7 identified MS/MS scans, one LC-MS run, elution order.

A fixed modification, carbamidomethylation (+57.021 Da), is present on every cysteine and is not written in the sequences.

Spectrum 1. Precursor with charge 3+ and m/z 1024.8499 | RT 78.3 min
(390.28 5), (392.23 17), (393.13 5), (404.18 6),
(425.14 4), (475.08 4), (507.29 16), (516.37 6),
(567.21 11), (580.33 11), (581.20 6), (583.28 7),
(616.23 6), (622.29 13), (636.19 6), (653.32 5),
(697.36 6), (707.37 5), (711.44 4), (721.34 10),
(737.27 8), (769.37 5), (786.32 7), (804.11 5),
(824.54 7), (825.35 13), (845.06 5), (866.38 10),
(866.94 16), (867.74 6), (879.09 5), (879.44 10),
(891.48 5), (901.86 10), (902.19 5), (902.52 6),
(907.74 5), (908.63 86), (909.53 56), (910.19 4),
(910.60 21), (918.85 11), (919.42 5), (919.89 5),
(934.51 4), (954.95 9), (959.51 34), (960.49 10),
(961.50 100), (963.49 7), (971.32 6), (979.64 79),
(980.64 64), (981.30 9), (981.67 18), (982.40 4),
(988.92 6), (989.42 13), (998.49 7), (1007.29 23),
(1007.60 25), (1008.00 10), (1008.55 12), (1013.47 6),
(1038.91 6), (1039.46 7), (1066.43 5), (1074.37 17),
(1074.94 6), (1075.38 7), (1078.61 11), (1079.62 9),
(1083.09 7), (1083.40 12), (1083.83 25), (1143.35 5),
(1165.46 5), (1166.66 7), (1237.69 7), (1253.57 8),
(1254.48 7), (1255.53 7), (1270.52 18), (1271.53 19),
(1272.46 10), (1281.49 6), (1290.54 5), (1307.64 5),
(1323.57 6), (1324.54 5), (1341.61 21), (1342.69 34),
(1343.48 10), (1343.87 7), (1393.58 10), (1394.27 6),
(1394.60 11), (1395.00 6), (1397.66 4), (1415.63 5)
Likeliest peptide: QQTPQWGTNTQAPAQQAASVAPTPVAQAPK
Posterior probability: 0.90
Runners-up: none found
Formula: C133H210N40O44
Mass error: -4.7 ppm
Backbone bonds with an ion: 10 of 29
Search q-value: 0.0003
From protein: Bestrophin homolog (AB1Y20_003327, A0AB34JB94)
Neutral mass: 3071.528 Da
Fragment annotation:
908.63 → y9
979.64 → y10
1078.61 → y11
1307.64 → y14
866.94 → y18^2
901.86 → y19^2
583.28 → b5
769.37 → b6
1270.52 → b11
1341.61 → b12
918.85 → b17^2
954.95 → b18^2
1083.40 → b21^2
961.50 → y10-H2O
1007.60 → y21-H2O^2
1253.57 → b11-NH3
909.53 → y9+i
1079.62 → y11+i
1254.48 → b11-NH3+i

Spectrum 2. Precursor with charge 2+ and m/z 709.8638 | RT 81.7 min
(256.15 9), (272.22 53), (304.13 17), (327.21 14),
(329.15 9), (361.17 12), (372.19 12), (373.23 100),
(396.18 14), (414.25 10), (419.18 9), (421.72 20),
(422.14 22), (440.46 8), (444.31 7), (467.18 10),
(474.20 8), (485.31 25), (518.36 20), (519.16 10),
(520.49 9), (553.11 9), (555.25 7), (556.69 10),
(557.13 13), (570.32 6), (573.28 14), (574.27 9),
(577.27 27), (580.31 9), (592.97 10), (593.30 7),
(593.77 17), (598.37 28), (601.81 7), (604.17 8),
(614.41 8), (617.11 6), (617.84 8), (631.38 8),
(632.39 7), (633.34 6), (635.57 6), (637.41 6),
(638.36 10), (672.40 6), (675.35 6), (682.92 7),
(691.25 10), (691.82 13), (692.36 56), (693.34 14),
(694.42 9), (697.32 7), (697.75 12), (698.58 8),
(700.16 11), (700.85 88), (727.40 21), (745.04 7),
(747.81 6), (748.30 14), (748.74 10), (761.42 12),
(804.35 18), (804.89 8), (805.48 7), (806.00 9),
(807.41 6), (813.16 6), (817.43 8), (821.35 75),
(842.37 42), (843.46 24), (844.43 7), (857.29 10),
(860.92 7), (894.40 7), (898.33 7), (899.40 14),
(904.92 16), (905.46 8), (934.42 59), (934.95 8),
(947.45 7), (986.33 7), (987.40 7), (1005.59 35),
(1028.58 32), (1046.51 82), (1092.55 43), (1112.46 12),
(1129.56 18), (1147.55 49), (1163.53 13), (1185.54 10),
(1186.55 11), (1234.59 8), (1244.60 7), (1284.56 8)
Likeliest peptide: IAAASALEDGFTPR
Posterior probability: 0.99
Runners-up: none found
Formula: C62H99N17O21
Mass error: -5.0 ppm
Backbone bonds with an ion: 12 of 13
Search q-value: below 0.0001
From protein: H15 domain-containing protein (AB1Y20_017458, A0AB34JLU8)
Neutral mass: 1417.713 Da
Fragment annotation:
272.22 → y2
373.23 → y3
577.27 → y5
692.36 → y6
821.35 → y7
934.42 → y8
1005.59 → y9
1092.55 → y10
1163.53 → y11
1234.59 → y12
617.84 → y12^2
256.15 → b3
327.21 → b4
414.25 → b5
485.31 → b6
598.37 → b7
727.40 → b8
842.37 → b9
899.40 → b10
1046.51 → b11
1147.55 → b12
1244.60 → b13
675.35 → y6-NH3
804.35 → y7-NH3
396.18 → b5-H2O
467.18 → b6-H2O
580.31 → b7-H2O
1028.58 → b11-H2O
1129.56 → b12-H2O
570.32 → a7
700.85 → prec-H2O^2
693.34 → y6+i
843.46 → b9+i

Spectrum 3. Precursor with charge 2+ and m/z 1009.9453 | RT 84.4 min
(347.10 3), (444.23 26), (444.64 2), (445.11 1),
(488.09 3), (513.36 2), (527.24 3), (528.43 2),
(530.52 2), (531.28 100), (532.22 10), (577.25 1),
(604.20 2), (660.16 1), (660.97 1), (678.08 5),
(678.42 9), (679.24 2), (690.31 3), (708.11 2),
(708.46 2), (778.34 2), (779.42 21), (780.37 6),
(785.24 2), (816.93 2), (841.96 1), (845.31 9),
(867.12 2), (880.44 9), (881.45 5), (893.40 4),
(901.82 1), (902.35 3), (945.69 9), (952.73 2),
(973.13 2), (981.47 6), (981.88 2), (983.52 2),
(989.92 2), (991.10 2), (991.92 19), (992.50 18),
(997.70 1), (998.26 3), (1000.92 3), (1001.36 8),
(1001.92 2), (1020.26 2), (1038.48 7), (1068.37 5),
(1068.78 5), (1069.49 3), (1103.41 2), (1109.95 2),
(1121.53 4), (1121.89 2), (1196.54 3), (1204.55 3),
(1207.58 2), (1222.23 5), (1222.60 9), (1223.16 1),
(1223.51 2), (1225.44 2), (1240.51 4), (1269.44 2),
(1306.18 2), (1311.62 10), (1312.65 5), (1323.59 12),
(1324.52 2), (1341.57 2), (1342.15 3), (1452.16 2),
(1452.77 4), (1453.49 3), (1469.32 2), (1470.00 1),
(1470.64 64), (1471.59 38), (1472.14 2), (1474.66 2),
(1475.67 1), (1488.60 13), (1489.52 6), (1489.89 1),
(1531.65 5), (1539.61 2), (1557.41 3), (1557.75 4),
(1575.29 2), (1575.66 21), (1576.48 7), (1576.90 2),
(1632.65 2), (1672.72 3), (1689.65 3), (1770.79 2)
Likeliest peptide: [Acetyl]-SSIGTGYDQSTTTFSPDGR
Posterior probability: 0.99
Runners-up: none found
Formula: C84H127N23O35
Mass error: -5.2 ppm
Backbone bonds with an ion: 14 of 18
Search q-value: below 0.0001
From protein: Proteasome subunit alpha type (AB1Y20_018572, A0AB34JSD9)
Neutral mass: 2017.876 Da
Fragment annotation:
347.10 → y3
444.23 → y4
531.28 → y5
678.42 → y6
779.42 → y7
880.44 → y8
981.47 → y9
1068.37 → y10
1196.54 → y11
1311.62 → y12
1531.65 → y14
816.93 → y15^2
1689.65 → y16
845.31 → y16^2
945.69 → y18^2
1038.48 → b10
1240.51 → b12
1341.57 → b13
1488.60 → b14
1575.66 → b15
527.24 → b6-H2O
690.31 → b7-H2O
1121.53 → b11-H2O
1222.60 → b12-H2O
1323.59 → b13-H2O
1470.64 → b14-H2O
1557.75 → b15-H2O
1000.92 → prec-H2O^2
532.22 → y5+i
679.24 → y6+i
780.37 → y7+i
881.45 → y8+i
1312.65 → y12+i
1471.59 → b14-H2O+i
1489.52 → b14+i
1576.48 → b15+i

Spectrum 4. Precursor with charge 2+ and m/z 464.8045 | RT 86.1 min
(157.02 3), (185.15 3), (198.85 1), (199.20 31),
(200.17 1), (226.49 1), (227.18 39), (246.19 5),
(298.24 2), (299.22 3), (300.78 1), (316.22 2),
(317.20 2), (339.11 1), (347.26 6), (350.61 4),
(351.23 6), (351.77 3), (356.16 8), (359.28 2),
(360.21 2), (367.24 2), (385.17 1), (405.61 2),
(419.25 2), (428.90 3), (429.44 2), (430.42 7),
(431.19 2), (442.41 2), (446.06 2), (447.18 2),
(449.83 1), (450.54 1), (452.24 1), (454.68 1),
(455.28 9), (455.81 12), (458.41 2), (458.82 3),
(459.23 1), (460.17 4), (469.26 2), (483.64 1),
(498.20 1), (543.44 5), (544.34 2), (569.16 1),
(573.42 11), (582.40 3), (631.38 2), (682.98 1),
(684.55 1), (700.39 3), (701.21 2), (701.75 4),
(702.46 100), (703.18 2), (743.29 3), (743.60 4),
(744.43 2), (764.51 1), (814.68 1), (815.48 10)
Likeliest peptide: LLELITVK
Posterior probability: 0.99
Runners-up: none found
Formula: C44H81N9O12
Mass error: -6.5 ppm
Backbone bonds with an ion: 5 of 7
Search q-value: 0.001
From protein: Uncharacterized protein (AB1Y20_011252, A0AB34IMC6)
Neutral mass: 927.594 Da
Fragment annotation:
246.19 → y2
347.26 → y3
573.42 → y5
702.46 → y6
815.48 → y7
227.18 → b2
356.16 → b3
582.40 → b5
199.20 → a2
455.81 → prec-H2O^2

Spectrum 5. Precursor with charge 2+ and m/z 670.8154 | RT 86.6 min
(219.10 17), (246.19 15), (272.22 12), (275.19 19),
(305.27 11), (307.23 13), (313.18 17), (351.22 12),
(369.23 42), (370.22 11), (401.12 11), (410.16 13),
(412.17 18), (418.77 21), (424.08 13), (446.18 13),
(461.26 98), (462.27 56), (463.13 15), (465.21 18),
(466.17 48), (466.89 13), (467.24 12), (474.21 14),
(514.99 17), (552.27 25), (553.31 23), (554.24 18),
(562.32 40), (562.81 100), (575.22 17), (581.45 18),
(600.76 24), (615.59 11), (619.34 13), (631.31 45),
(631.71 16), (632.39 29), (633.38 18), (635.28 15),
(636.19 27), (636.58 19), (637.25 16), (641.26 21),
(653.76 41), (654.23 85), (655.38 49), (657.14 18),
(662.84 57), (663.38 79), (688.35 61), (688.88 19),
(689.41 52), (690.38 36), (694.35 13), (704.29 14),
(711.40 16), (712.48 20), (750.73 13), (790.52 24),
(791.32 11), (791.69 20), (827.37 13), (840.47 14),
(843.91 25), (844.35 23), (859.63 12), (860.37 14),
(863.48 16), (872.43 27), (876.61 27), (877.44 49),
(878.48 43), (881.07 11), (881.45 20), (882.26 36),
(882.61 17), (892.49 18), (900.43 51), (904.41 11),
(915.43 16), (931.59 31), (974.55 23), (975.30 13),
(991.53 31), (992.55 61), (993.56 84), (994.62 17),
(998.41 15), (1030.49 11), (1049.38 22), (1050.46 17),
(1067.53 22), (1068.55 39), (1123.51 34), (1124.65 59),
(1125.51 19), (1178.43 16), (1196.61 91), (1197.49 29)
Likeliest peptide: AFMDSTGGLWQK
Posterior probability: 0.90
Runners-up: none found
Formula: C60H89N15O18S
Mass error: -5.1 ppm
Backbone bonds with an ion: 8 of 11
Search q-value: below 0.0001
From protein: Flavodoxin-like domain-containing protein (AB1Y20_004401, A0AB34IYQ8)
Neutral mass: 1339.616 Da
Fragment annotation:
275.19 → y2
461.26 → y3
631.31 → y5
688.35 → y6
876.61 → y8
991.53 → y9
219.10 → b2
465.21 → b4
552.27 → b5
635.28 → b6-H2O or y11^2

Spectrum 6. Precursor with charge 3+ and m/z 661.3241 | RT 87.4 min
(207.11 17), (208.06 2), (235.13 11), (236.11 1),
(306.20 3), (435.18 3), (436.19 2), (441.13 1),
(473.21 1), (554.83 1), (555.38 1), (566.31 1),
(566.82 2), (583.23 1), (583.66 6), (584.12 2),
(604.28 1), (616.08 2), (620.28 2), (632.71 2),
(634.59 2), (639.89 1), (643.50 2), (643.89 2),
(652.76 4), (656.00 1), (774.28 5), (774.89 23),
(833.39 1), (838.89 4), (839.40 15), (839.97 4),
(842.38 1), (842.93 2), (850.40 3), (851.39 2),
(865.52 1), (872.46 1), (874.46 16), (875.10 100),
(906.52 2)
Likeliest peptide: SFAEGM[Oxidation]LVGTEVYHNLAK
Posterior probability: 0.90
Runners-up: none found
Formula: C88H136N22O28S
Mass error: -5.6 ppm
Backbone bonds with an ion: 5 of 17
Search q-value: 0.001
From protein: phosphopyruvate hydratase (AB1Y20_018070, A0AB34JN10)
Neutral mass: 1980.950 Da
Fragment annotation:
616.08 → y11^2
774.89 → y14^2
839.40 → y15^2
632.71 → y17^3
235.13 → b2
306.20 → b3
435.18 → b4
207.11 → a2

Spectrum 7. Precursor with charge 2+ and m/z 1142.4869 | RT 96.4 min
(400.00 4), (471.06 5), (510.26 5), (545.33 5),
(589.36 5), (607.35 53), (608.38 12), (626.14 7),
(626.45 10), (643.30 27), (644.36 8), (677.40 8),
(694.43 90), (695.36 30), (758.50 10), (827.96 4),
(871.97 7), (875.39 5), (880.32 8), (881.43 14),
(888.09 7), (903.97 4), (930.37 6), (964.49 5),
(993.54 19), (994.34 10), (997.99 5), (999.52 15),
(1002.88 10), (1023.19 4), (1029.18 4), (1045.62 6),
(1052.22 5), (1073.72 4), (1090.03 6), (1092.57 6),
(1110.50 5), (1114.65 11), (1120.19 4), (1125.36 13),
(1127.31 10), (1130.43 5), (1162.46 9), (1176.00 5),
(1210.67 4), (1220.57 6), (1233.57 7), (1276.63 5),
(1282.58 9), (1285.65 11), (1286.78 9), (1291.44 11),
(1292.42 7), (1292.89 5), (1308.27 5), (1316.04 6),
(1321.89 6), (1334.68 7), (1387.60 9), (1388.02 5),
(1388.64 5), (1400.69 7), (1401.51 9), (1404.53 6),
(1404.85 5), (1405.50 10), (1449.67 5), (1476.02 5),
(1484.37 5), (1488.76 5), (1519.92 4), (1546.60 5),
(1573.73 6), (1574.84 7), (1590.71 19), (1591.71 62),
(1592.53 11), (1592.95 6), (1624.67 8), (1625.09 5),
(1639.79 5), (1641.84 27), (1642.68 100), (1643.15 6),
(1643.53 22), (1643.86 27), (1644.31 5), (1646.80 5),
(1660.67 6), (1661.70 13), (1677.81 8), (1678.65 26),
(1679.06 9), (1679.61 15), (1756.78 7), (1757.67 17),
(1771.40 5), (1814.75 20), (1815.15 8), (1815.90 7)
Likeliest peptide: GVENAGDPGSDYELWSPYDGR
Posterior probability: 0.99
Runners-up: none found
Formula: C99H138N26O37
Mass error: -5.4 ppm
Backbone bonds with an ion: 8 of 20
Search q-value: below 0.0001
From protein: VPS10 domain-containing protein (AB1Y20_009167, A0AB34K329)
Neutral mass: 2282.959 Da
Fragment annotation:
607.35 → y5
694.43 → y6
880.32 → y7
993.54 → y8
1285.65 → y10
1400.69 → y11
1641.84 → y14
643.30 → b7
999.52 → b11
1162.46 → b12
1291.44 → b13
1404.53 → b14
1590.71 → b15
1677.81 → b16
589.36 → y5-H2O
677.40 → y6-NH3
1624.67 → y14-NH3
626.45 → b7-NH3
1387.60 → b14-NH3
1573.73 → b15-NH3
1660.67 → b16-NH3
608.38 → y5+i
644.36 → b7+i
695.36 → y6+i
1286.78 → y10+i
1292.42 → b13+i
1574.84 → b15-NH3+i

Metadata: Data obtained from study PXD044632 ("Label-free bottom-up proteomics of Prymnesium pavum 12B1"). The sample derives from Prymnesium parvum. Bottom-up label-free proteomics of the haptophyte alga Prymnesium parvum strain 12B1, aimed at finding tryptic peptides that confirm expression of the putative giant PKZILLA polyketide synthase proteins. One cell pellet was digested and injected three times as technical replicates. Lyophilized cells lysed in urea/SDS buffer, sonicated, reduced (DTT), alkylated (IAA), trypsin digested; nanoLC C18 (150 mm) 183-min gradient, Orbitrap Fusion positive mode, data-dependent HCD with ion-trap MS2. Sample details: strain: 12B1; material: lyophilized cell pellet; extract: tryptic peptides (urea/SDS lysate). Digestion of the proteins employed trypsin. Precursors were fragmented using CID; instrument: Orbitrap Fusion. The fragment scans are low resolution (about ±0.5 m/z).